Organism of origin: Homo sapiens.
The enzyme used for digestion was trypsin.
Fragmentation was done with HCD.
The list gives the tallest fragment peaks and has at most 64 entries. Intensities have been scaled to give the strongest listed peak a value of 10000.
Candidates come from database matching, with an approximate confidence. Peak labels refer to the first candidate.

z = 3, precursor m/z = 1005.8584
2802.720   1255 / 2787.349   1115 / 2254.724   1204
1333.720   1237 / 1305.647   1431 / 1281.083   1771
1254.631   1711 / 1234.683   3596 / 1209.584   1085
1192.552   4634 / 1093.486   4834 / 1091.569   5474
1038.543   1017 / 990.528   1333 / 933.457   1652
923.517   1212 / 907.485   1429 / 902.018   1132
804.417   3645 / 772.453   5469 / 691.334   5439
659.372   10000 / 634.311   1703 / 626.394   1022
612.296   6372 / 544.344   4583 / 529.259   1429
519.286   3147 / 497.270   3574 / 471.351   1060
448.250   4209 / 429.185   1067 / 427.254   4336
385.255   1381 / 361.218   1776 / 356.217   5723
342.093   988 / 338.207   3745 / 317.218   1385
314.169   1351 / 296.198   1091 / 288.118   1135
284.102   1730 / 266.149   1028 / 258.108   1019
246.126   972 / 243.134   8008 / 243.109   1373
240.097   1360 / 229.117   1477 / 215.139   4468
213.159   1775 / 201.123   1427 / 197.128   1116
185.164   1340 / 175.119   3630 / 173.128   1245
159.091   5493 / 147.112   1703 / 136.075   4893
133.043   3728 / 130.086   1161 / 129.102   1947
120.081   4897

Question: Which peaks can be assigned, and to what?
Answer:
147.112: y1
317.218: y3
544.344: y6
659.372: y7
772.453: y8
990.528: y10
1091.569: y11
1254.631: y12
243.134: b2
356.217: b3
427.254: b4
923.517: b9
1038.543: b10
129.102: y1-H2O
130.086: y1-NH3
338.207: b3-H2O
215.139: a2
197.128: internal PV
201.123: internal LN[Deamidated]-CO
229.117: internal LN[Deamidated]
243.109: internal NQ
296.198: internal PVV
429.185: internal WNQ
497.270: internal PSVNV
612.296: internal PSVNVD
136.075: imm Y
159.091: imm W

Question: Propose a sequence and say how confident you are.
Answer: {"EILAPSVNVDPVVWNQYTSMLN[Deamidated]GGLAVK": 0.99}

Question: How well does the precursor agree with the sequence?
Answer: Computed m/z 1005.8547, giving +3.7 ppm error.